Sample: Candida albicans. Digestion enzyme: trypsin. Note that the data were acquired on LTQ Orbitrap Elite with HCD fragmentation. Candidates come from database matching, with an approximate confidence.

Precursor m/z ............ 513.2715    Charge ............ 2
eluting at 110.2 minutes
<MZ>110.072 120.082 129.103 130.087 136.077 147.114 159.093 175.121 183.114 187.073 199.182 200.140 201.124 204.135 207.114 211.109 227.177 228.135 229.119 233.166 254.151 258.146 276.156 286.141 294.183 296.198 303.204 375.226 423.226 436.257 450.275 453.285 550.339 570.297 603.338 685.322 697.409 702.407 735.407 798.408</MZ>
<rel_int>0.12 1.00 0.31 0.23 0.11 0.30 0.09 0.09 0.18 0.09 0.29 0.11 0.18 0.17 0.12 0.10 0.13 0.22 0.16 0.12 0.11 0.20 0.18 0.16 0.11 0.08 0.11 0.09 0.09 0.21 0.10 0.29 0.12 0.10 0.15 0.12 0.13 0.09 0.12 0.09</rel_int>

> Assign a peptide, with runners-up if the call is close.
LNIDFFEK
Reliability: high, 99%

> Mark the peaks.
120.08 → immonium F
129.10 → y1-H2O
130.09 → y1-NH3
147.11 → y1
200.14 → a2
201.12 → ID-CO internal
211.11 → b2-NH3
228.14 → b2
229.12 → ID internal
258.15 → y2-H2O
276.16 → y2
423.23 → y3
570.30 → y4
685.32 → y5
798.41 → y6

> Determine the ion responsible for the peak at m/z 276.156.
That's y2 at m/z 276.156, in other words the last 2 residues (EK), charge 1+.

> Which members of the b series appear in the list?
b2.

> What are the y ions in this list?
y1, y2, y3, y4, y5 and y6.